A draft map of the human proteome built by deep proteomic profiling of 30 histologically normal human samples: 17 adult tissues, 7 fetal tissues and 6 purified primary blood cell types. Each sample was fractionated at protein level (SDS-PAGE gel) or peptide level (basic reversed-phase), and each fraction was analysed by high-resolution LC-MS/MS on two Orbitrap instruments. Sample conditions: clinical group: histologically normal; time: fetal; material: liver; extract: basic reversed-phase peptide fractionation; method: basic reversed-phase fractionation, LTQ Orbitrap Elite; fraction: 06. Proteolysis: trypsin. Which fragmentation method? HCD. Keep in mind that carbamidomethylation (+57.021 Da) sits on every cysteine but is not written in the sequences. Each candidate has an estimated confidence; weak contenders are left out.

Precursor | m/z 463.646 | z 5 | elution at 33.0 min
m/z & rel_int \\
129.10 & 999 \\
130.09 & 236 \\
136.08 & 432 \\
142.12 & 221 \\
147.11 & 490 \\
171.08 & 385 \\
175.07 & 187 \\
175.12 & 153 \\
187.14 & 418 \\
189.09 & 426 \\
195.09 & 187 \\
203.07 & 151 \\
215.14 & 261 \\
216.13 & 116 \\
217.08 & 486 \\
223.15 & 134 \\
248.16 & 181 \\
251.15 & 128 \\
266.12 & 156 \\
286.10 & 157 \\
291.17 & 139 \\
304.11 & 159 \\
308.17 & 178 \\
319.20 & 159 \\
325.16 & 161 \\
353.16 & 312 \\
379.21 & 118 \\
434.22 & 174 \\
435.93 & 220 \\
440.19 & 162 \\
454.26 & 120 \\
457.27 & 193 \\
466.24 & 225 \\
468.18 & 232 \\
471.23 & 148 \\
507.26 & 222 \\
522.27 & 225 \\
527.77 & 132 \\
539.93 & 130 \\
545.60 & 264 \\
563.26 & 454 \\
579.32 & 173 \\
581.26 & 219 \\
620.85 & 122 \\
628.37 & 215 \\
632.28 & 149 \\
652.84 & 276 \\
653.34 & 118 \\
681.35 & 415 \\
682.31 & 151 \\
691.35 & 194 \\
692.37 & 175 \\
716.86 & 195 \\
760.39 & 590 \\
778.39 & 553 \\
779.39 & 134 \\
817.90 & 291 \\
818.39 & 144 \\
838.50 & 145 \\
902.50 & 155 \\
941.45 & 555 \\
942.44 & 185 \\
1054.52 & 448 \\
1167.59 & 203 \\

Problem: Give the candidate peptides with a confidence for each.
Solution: SHLKITDSAGHILYSKEDATK (prob. 0.99)

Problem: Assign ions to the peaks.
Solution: y1-H2O 129.10, y1-NH3 130.09, imm. Y 136.08, y1 147.11, y2 248.16, internal AGH 266.12, internal TDS-H2O 286.10, internal TDS 304.11, internal GHI 308.17, y3 319.20, internal SAGH 353.16, internal AGHI 379.21, y4 434.22, y8^2 471.23, y14^3 507.26, y9^2 527.77, y15^3 545.60, y5 563.26, y11^2 652.84, y12^2 681.35, y6 691.35, y13^2 716.86, y14^2 760.39, y7 778.39, y15^2 817.90, y8 941.45

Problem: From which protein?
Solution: Transmembrane emp24 domain-containing protein 10 (TMED10, P49755), residues 72 to 92.

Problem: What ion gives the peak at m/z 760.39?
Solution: For m/z 760.39, the assignment is y14^2: the last 14 residues (SAGHILYSKEDATK), charge 2+.

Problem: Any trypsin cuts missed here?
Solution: Cleavage did not occur after K4 and K16; the total is 2.

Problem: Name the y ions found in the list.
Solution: y1, y2, y3, y4, y5, y6, y7, y8, y9, y11, y12, y13, y14 and y15.